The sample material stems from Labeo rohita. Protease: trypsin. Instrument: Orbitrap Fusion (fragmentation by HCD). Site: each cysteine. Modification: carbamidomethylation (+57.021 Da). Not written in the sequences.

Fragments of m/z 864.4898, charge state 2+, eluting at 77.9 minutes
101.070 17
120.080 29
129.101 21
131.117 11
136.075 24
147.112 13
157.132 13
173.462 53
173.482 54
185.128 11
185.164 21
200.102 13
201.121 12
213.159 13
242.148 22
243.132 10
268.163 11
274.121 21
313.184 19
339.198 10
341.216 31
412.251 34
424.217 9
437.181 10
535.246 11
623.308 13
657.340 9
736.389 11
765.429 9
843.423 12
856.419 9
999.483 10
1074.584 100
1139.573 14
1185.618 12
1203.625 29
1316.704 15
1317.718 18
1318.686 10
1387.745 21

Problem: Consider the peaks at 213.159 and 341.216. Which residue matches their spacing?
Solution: For a gap of 128.057, the match is glutamine (Q), with residue mass 128.059.

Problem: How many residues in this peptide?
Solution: 15 residues.

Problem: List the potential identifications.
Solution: VLQALEPIQLAQNYK - secure, 99%

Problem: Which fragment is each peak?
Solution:
| m/z | ion |
|---|---|
| 147.112 | y1 |
| 424.217 | y3 |
| 623.308 | y5 |
| 736.389 | y6 |
| 1074.584 | y9 |
| 1203.625 | y10 |
| 1316.704 | y11 |
| 1387.745 | y12 |
| 213.159 | b2 |
| 341.216 | b3 |
| 412.251 | b4 |
| 129.101 | y1-H2O |
| 535.246 | y4-NH3 |
| 1185.618 | y10-H2O |
| 185.164 | a2 |
| 157.132 | AL-CO internal |
| 185.128 | AL internal |
| 200.102 | QA internal |
| 242.148 | LQ internal |
| 243.132 | LE internal |
| 313.184 | LQA internal |
| 339.198 | PIQ internal |
| 101.070 | imm. Q |
| 136.075 | imm. Y |
| 1317.718 | y11+i |